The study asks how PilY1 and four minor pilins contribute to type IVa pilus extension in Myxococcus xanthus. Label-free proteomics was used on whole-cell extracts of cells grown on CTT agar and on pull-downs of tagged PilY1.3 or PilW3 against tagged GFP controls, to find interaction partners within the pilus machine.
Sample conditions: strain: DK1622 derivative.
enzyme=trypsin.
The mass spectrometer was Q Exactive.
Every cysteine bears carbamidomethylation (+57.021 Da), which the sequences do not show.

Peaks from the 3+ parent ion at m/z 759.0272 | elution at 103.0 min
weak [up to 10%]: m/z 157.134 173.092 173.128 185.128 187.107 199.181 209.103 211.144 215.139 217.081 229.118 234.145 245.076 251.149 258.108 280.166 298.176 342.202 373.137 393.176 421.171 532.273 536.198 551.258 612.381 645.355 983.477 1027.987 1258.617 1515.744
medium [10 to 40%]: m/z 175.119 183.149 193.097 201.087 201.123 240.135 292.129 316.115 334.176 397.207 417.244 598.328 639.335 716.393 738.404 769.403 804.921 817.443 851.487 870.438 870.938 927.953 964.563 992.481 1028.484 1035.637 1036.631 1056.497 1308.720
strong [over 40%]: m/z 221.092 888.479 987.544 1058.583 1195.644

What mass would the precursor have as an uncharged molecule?
(m/z − 1.00728) × 3 = 2274.060 Da.

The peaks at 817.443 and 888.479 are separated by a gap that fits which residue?
The peaks are 71.036 apart, matching alanine (A) with residue mass 71.037.

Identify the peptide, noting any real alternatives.
YGAEDMANDIHAVATALDLER
Conf.: 0.99

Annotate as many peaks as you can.
internal-AL-CO (157.134) | internal-AT (173.092) | y1 (175.119) | internal-AL (185.128) | a2 (193.097) | internal-AE (201.087) | internal-DI-CO (201.123) | internal-HA (209.103) | internal-ED-CO (217.081) | b2 (221.092) | internal-DI (229.118) | internal-ED (245.076) | internal-IH (251.149) | internal-GAE (258.108) | b3 (292.129) | internal-AED (316.115) | internal-LDL (342.202) | internal-GAED (373.137) | a4 (393.176) | y3 (417.244) | b4 (421.171) | y4 (532.273) | b5 (536.198) | y11++ (598.328) | y5 (645.355) | y6 (716.393) | y14++ (769.403) | y15++ (804.921) | y7 (817.443) | y16++ (870.438) | y16++ iso1 (870.938) | y8 (888.479) | y17++ (927.953) | y18-H2O++ (983.477) | y9 (987.544) | y18++ (992.481) | y19++ (1027.987) | y19++ iso1 (1028.484) | y20++ (1056.497) | y10 (1058.583) | y11 (1195.644) | y12 (1308.720)
Probably co-isolated: GTVTTVPNREDLTMPISEQLIVELYSK [z=4] - y2 (234.145) | y3 (397.207) | y5 (639.335) | y6 (738.404) | y7 (851.487) | b14 (1515.744)